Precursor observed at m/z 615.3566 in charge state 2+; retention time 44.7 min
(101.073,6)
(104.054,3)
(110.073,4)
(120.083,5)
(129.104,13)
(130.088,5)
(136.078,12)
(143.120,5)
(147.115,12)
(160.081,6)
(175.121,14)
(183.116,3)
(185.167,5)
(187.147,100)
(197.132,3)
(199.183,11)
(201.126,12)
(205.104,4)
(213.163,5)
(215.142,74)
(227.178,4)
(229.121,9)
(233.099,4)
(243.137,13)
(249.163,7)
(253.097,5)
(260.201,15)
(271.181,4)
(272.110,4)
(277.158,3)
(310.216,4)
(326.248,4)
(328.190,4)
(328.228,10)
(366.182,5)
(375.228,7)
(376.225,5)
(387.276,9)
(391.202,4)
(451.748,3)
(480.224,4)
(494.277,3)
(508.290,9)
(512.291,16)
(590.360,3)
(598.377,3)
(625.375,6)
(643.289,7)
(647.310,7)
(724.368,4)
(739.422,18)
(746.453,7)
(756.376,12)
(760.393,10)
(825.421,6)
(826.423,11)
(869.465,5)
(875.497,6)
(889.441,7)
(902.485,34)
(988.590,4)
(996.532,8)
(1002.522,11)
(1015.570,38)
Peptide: TLLYNIHDLK (confidence 99%)
PTMs: none
Formula: C57H92N14O16
Error: +13.9 ppm
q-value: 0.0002
Precursor neutral mass: 1228.699 Da
Residues the ladder does not order: T1-L2
Fragment annotation:
(101.073,6) = ?
(104.054,3) = ?
(110.073,4) = immonium H
(120.083,5) = ?
(129.104,13) = y1-H2O
(130.088,5) = y1-NH3
(136.078,12) = immonium Y
(143.120,5) = ?
(147.115,12) = y1
(160.081,6) = ?
(175.121,14) = ?
(183.116,3) = ?
(185.167,5) = ?
(187.147,100) = a2
(197.132,3) = b2-H2O
(199.183,11) = internal LL-CO
(201.126,12) = internal DL-CO
(205.104,4) = ?
(213.163,5) = ?
(215.142,74) = b2
(227.178,4) = internal LL
(229.121,9) = internal DL
(233.099,4) = ?
(243.137,13) = ?
(249.163,7) = internal LY-CO
(253.097,5) = internal HD
(260.201,15) = y2
(271.181,4) = ?
(272.110,4) = ?
(277.158,3) = internal LY
(310.216,4) = b3-H2O
(326.248,4) = ?
(328.190,4) = ?
(328.228,10) = b3
(366.182,5) = internal IHD
(375.228,7) = y3
(376.225,5) = ?
(387.276,9) = ?
(391.202,4) = internal LYN
(451.748,3) = y7^2
(480.224,4) = internal NIHD
(494.277,3) = y4-H2O
(508.290,9) = y8^2
(512.291,16) = y4
(590.360,3) = ?
(598.377,3) = ?
(625.375,6) = y5
(643.289,7) = ?
(647.310,7) = ?
(724.368,4) = ?
(739.422,18) = y6
(746.453,7) = ?
(756.376,12) = ?
(760.393,10) = ?
(825.421,6) = ?
(826.423,11) = ?
(869.465,5) = ?
(875.497,6) = ?
(889.441,7) = ?
(902.485,34) = y7
(988.590,4) = ?
(996.532,8) = ?
(1002.522,11) = ?
(1015.570,38) = y8
Apparently also in the isolation window: ELIEGVTITQK (2+), giving b2 243.137, y3 376.225, y5 590.360, y7 746.453, y8 875.497

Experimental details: Digestion: trypsin. Instrument: Q Exactive HF-X; fragmentation: HCD.